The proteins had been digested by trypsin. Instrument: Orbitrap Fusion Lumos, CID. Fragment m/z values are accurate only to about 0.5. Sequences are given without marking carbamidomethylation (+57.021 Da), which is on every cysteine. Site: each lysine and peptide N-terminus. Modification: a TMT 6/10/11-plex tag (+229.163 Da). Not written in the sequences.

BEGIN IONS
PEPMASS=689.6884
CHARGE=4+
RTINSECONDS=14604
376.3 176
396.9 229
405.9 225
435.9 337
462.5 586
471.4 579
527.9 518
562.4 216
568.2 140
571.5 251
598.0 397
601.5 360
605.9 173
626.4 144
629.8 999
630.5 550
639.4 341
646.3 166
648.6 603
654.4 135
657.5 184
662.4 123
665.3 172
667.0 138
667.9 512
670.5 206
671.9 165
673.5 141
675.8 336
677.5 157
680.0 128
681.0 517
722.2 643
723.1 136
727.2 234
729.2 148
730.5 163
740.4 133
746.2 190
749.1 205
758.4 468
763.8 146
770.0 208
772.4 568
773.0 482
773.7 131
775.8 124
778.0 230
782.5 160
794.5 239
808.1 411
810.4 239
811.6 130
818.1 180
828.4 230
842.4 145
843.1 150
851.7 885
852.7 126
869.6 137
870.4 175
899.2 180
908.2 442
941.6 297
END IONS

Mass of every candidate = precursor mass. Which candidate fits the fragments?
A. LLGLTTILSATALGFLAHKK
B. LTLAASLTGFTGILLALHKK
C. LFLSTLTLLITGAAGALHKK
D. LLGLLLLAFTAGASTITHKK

Which one? A, LLGLTTILSATALGFLAHKK. Matches (b and y ions) = 20 for A, 7 for B, 6 for C and 8 for D.

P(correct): 99%
Identified fragments:
y1	376.3
y3	870.4
y3²⁺	435.9
y6²⁺	601.5
y10²⁺	772.4
y11²⁺	808.1
b4	626.4
b6	828.4
b11²⁺	657.5
b14²⁺	778.0
b6-H2O	810.4
b10-H2O²⁺	598.0
b11-H2O²⁺	648.6
y4²⁺ or b7²⁺	471.4
y5²⁺ or b8²⁺	527.9
y12²⁺ or b15²⁺	851.7
y13²⁺ or b16²⁺	908.2
y4 or b7	941.6
b6-H2O+i	811.6